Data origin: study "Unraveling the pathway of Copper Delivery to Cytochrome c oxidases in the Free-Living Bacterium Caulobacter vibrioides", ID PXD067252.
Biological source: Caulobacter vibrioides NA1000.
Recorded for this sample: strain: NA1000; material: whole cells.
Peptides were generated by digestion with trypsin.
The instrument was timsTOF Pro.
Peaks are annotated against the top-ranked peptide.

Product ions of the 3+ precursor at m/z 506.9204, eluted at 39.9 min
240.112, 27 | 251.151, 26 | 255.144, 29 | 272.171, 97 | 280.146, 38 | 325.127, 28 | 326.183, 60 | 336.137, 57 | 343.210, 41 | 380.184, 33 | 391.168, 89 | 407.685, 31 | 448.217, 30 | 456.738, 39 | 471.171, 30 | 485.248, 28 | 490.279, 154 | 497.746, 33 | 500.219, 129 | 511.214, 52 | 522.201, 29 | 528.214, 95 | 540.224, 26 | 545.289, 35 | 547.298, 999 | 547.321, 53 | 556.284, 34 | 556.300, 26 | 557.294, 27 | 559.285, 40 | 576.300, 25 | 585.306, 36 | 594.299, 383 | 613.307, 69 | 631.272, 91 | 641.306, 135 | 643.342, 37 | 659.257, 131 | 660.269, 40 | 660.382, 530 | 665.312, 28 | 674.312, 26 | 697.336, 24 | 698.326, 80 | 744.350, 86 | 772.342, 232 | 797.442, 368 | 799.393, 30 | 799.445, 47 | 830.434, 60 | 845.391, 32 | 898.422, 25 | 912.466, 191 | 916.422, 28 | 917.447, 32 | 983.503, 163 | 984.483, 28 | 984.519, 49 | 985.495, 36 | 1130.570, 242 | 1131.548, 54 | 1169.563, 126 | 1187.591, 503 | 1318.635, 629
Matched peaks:
- 272.171: y2 +PR
- 343.210: y3 +A
- 490.279: y4 +F
- 547.298: y5 +G
- 660.382: y6 +L
- 797.442: y7 +H
- 912.466: y8 +D
- 456.738: y8^2+
- 983.503: y9 +A
- 1130.570: y10 +F
- 1187.591: y11 +G
- 594.299: y11^2+
- 1318.635: y12 +M
- 255.144: y2-17
- 326.183: y3-17
- 251.151: internal-HL
- 336.137: internal-MGF
Assignment: SIMGFADHLGFAPR
Match confidence: 99%
Alternatives: -
Modified residues: none
Formula: C69H103N19O18S
Mass error: -3.6 ppm
Share of listed intensity explained: 64%
Bond coverage: 11 of 13
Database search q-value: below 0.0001
Source protein: Type I secretion protein CdzA, transmembrane ATPase/peptidase (cdzA, A0A0H3C646)
Protein positions: 75-88
Protein's organism: Caulobacter vibrioides
Observed mass: 1517.739 Da
Order not fixed by the main ion series: S1-I2, P13-R14